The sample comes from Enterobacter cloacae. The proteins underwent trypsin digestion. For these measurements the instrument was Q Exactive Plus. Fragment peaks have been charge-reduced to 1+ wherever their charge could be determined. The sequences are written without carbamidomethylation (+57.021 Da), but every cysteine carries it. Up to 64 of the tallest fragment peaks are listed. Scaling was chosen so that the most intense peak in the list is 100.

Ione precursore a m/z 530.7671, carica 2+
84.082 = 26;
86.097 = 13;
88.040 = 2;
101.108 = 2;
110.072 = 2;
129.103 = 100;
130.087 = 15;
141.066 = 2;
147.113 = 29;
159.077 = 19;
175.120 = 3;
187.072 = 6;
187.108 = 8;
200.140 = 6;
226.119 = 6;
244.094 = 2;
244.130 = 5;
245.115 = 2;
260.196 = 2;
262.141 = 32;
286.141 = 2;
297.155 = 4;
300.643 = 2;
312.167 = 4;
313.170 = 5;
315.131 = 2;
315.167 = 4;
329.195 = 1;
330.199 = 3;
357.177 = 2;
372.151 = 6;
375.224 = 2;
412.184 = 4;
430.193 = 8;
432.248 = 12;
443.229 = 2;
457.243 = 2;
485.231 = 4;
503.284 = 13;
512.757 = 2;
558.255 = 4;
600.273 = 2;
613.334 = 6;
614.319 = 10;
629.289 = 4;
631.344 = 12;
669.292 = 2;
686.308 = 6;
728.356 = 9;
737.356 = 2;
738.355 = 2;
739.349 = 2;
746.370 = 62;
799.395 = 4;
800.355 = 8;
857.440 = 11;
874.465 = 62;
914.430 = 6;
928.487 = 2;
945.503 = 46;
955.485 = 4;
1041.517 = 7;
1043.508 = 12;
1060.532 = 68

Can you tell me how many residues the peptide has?
A total of 10 residues.

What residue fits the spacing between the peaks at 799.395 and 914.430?
The observed gap, 115.035, agrees with the residue mass of aspartate (D), 115.027.

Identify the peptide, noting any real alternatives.
DAKDQAGIDK (confidence 99%)

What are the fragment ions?
K-NH3 immonium (84.08), L/I immonium (86.10), a1 (88.04), K immonium (101.11), y1-H2O (129.10), y1-NH3 (130.09), y1 (147.11), a2 (159.08), b2 (187.07), internal AK (200.14), internal DQ (244.09), y2-H2O (244.13), y2-NH3 (245.12), y2 (262.14), internal GID (286.14), b3-H2O (297.16), internal DQA (315.13), b3 (315.17), internal AGID (357.18), internal DQAG (372.15), y3 (375.22), b4-H2O (412.18), b4 (430.19), y4 (432.25), internal AKDQ (443.23), y5 (503.28), b5 (558.26), y6-H2O (613.33), y6-NH3 (614.32), b6 (629.29), y6 (631.34), b7-NH3 (669.29), b7 (686.31), y7-H2O (728.36), y7 (746.37), b8 (799.40), y8-NH3 (857.44), y8 (874.47), b9 (914.43), y9 (945.50), p (1060.53)

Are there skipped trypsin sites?
1: after K3.

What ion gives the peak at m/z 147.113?
m/z 147.113 = y1; the last residue (K), charge 1+.